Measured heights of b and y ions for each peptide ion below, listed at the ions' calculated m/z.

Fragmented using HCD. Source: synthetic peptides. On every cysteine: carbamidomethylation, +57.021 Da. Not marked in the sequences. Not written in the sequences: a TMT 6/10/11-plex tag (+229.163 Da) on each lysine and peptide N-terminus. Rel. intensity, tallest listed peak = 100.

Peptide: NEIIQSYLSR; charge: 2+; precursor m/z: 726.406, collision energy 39
175.119	64 "y1"
262.151	14 "y2"
344.213	38 "b1"
375.235	8 "y3"
473.256	100 "b2"
538.298	10 "y4"
586.340	96 "b3"
625.330	16 "y5"
699.424	61 "b4"
753.389	19 "y6"
827.482	30 "b5"
866.473	26 "y7"
914.514	30 "b6"
979.557	24 "y8"
1077.578	8 "b7"
1108.600	15 "y9"
1190.662	3 "b8"
1277.694	8 "b9"

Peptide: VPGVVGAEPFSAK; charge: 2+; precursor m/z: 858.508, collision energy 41
329.239	100 "b1"
376.276	48 "y1"
426.291	3 "b2"
447.313	25 "y2"
483.313	17 "b3"
534.345	35 "y3"
582.381	15 "b4"
681.413	11 "y4"
738.471	6 "b6"
778.466	75 "y5"
809.508	4 "b7"
907.509	8 "y6"
938.551	5 "b8"
978.546	4 "y7"
1035.567	13 "y8"
1134.636	5 "y9"
1233.704	1 "y10"
1290.725	1 "y11"
1387.778	7 "y12"

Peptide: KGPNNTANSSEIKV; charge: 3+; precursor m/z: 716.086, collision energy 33
118.086	2 "y1"
294.218	10 "b1 2+"
294.718	2 "y3 2+"
322.728	12 "b2 2+"
428.276	23 "b4 2+"
475.344	60 "y2"
485.298	56 "b5 2+"
535.822	94 "b6 2+"
571.340	100 "b7 2+"
587.428	27 "b1"
588.428	53 "y3"
628.362	98 "b8 2+"
644.450	5 "b2"
671.878	50 "b9 2+"
715.394	70 "b10 2+"
717.471	29 "y4"
779.915	62 "b11 2+"
780.415	42 "y13 2+"
804.503	40 "y5"
836.457	20 "b12 2+"
855.545	7 "b4"
891.535	37 "y6"
969.588	6 "b5"
1005.578	45 "y7"
1070.636	4 "b6"
1076.615	22 "y8"
1141.673	7 "b7"
1177.663	8 "y9"
1559.823	3 "y13"

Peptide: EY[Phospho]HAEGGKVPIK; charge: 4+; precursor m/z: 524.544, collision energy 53
293.710	1 "y3 2+"
359.213	100 "b1"
370.154	84 "b3 2+"
376.276	67 "y1"
386.265	3 "y7 3+"
405.673	10 "b4 2+"
470.194	4 "b5 2+"
470.899	2 "b8 3+"
489.360	20 "y2"
498.705	2 "b6 2+"
527.216	2 "b7 2+"
578.895	3 "y7 2+"
586.413	49 "y3"
602.242	39 "b2"
643.416	1 "y8 2+"
678.934	1 "y9 2+"
685.481	4 "y4"
739.301	12 "b3"
810.339	2 "b4"
939.381	2 "b5"
1053.424	1 "b7"

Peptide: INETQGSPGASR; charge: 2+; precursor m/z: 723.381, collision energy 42
175.119	100 "y1"
262.151	21 "y2"
316.162	6 "y7 2+"
333.188	9 "y3"
343.254	72 "b1"
390.210	10 "y4"
457.297	43 "b2"
487.262	68 "y5"
574.294	14 "y6"
586.340	59 "b3"
631.316	39 "y7"
687.387	51 "b4"
759.374	25 "y8"
815.446	37 "b5"
860.422	55 "y9"
872.468	39 "b6"
959.500	47 "b7"
989.465	16 "y10"
1103.508	65 "y11"

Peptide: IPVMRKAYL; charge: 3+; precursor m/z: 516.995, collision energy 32
295.165	6 "y2"
343.254	50 "b1"
539.375	19 "b3"
603.865	100 "y8 2+"
723.460	6 "y4"

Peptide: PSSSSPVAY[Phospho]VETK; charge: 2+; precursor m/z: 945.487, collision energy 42
376.276	100 "y1"
414.255	35 "b2"
477.323	62 "y2"
501.287	40 "b3"
588.319	51 "b4"
606.366	26 "y3"
675.351	50 "b5"
705.434	22 "y4"
772.404	6 "b6"
871.472	32 "b7"
942.509	30 "b8"
948.464	11 "y5"
1019.501	10 "y6"
1215.622	8 "y8"

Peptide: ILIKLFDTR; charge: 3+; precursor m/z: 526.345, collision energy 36
175.119	6 "y1"
276.167	91 "y2"
343.254	6 "b1"
456.338	4 "b2"
463.844	8 "b4 2+"
520.386	6 "b5 2+"
561.348	1 "y7 2+"
569.422	3 "b3"
593.920	5 "b6 2+"
617.890	4 "y8 2+"
651.433	100 "b7 2+"
701.957	3 "b8 2+"

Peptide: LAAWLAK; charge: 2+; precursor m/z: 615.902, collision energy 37
343.254	90 "b1"
376.276	89 "y1"
414.291	78 "b2"
447.313	83 "y2"
485.328	100 "b3"
560.397	68 "y3"
671.408	67 "b4"
746.476	55 "y4"
784.492	54 "b5"
817.513	50 "y5"
855.529	39 "b6"
888.550	71 "y6"

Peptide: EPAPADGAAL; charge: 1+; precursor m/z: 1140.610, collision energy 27
359.213	45 "b1"
456.266	6 "b2"
527.303	51 "b3"
614.314	35 "y7"
624.355	2 "b4"
685.352	2 "y8"
695.393	11 "b5"
782.404	62 "y9"
810.419	100 "b6"
867.441	7 "b7"
938.478	20 "b8"
1009.515	22 "b9"

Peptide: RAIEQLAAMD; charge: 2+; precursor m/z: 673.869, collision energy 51
134.045	3 "y1"
265.085	10 "y2"
386.271	42 "b1"
414.250	97 "b5 2+"
457.308	28 "b2"
470.793	8 "b6 2+"
506.311	3 "b7 2+"
570.393	15 "b3"
699.435	100 "b4"
827.494	45 "b5"
940.578	5 "b6"
1011.615	2 "b7"

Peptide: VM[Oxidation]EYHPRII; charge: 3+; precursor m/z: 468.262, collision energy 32
132.102	2 "y1"
249.674	2 "y4 2+"
318.203	10 "y5 2+"
329.239	6 "b1"
399.735	7 "y6 2+"
401.287	3 "y3"
453.223	5 "b5 2+"
476.274	6 "b2"
498.340	100 "y4"
537.774	1 "y8 2+"
579.800	1 "b7 2+"
605.317	20 "b3"
635.399	13 "y5"
768.380	11 "b4"
798.462	2 "y6"

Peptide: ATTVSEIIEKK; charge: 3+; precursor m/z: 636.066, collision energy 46
301.207	73 "b1"
367.270	12 "y2 2+"
376.276	93 "y1"
402.255	64 "b2"
431.792	14 "y3 2+"
503.303	100 "b3"
602.371	48 "b4"
689.403	66 "b5"
733.534	28 "y2"
818.446	99 "b6"
862.576	27 "y3"
931.530	29 "b7"
975.660	19 "y4"
1044.614	17 "b8"
1304.819	11 "y7"

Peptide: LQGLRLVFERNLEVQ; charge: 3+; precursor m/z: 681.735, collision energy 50
147.076	96 "y1"
246.145	12 "y2"
343.254	80 "b1"
399.263	34 "b5 2+"
455.805	13 "b6 2+"
471.313	64 "b2"
505.340	24 "b7 2+"
528.334	100 "b3"
578.874	16 "b8 2+"
641.418	33 "b4"
643.395	42 "b9 2+"
1034.526	8 "y8"
1133.595	8 "y9"
1246.679	6 "y10"